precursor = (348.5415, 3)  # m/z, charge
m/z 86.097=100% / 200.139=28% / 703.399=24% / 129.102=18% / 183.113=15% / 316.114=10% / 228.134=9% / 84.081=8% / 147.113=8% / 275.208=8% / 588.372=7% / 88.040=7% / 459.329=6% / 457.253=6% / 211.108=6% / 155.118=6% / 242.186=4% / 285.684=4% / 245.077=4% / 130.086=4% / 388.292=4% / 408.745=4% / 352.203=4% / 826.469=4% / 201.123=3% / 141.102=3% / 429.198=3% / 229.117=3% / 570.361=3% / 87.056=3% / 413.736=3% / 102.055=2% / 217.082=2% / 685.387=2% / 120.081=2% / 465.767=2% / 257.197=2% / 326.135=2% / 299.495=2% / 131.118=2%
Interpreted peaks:
- y1, 147.113
- y2, 275.208
- y3, 388.292
- y4, 459.329
- y5, 588.372
- y6, 703.399
- y6^2, 352.203
- y7^2, 408.745
- y8^2, 465.767
- b2, 228.134
- y1-H2O, 129.102
- y1-NH3, 130.086
- y2-H2O, 257.197
- y5-H2O, 570.361
- y5-H2O^2, 285.684
- y6-H2O, 685.387
- y8-NH3^2, 457.253
- b2-NH3, 211.108
- a2, 200.139
- internal ID-CO, 201.123
- internal DE-CO, 217.082
- internal ID, 229.117
- internal LK, 242.186
- internal DE, 245.077
- internal DEA, 316.114
- internal IDEA, 429.198
- immonium K-NH3, 84.081
- immonium L/I, 86.097
- immonium N, 87.056
- immonium D, 88.040
- immonium E, 102.055
Best match: LNIDEALKK
Posterior probability: 99%
Alternatives: none
Elemental formula: C46H82N12O15 | Cleavages seen: 8 of 8 | Taxon: Segatella baroniae | Residues whose order the peaks leave open: none

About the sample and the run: The sample comes from Segatella baroniae B14. The sample: strain: B14; material: cells; medium: M2-B. Protein digestion was performed with trypsin. The mass spectrometer used was Q Exactive HF, with HCD as the fragmentation method.